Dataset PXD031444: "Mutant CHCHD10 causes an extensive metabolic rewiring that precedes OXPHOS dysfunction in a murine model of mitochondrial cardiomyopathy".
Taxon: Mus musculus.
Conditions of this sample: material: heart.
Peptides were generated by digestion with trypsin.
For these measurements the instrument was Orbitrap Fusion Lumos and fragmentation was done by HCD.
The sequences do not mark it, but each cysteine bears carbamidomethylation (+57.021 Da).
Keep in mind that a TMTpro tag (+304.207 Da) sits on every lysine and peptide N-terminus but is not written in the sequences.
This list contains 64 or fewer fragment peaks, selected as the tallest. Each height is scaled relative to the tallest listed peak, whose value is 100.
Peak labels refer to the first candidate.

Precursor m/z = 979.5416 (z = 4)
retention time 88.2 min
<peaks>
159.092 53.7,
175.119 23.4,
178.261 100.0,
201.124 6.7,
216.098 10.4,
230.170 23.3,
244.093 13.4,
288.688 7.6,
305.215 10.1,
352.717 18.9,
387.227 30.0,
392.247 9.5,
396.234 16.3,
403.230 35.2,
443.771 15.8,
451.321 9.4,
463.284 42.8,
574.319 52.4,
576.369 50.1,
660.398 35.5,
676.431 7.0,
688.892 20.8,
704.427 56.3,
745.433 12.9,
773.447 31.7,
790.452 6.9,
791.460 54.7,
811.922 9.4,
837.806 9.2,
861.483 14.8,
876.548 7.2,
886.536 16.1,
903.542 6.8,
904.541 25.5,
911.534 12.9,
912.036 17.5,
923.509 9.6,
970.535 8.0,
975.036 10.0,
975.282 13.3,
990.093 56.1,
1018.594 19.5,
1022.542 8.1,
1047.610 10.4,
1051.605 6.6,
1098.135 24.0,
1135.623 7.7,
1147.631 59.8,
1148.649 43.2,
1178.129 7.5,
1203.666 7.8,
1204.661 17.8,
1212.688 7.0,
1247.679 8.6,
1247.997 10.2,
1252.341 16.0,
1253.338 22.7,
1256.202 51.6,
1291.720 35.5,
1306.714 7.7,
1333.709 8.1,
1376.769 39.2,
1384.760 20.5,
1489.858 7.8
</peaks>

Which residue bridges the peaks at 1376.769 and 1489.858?
The spacing of 113.089 matches leucine or isoleucine (L/I), whose residue mass is 113.084.

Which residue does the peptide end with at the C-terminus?
Arginine (R)

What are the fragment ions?
159.092: imm W | 175.119: y1+ | 201.124: SI internal | 216.098: QS internal | 244.093: NE internal | 305.215: tag ion | 392.247: b1+ | 403.230: y3+ | 463.284: b2+ | 576.369: b3+ | 660.398: y12+++ | 676.431: a4+ | 688.892: y9++ | 704.427: b4+ | 745.433: y10++ | 773.447: b5-H2O+ | 791.460: b5+ | 837.806: y17+++ | 861.483: y18+++ | 876.548: a6+ | 886.536: b6-H2O+ | 904.541: b6+ | 923.509: y19+++ | 975.036: precursor-H2O++++ | 975.282: precursor-NH3++++ | 990.093: y12++ | 1018.594: b7+ | 1047.610: y13++ | 1051.605: y6+ | 1098.135: y14++ | 1147.631: b8+ | 1148.649: y15++ | 1204.661: b25+++ | 1212.688: y16++ | 1247.679: b26+++ | 1256.202: y17++ | 1291.720: y18++ | 1333.709: b9+ | 1376.769: y9+ | 1384.760: y19++ | 1489.858: y10+

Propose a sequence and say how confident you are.
SALQSINEWASQTTDGKLPEVTKDVER - 99%

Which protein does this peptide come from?
Serpin H1 (Serpinh1, P19324), residues 167 to 193.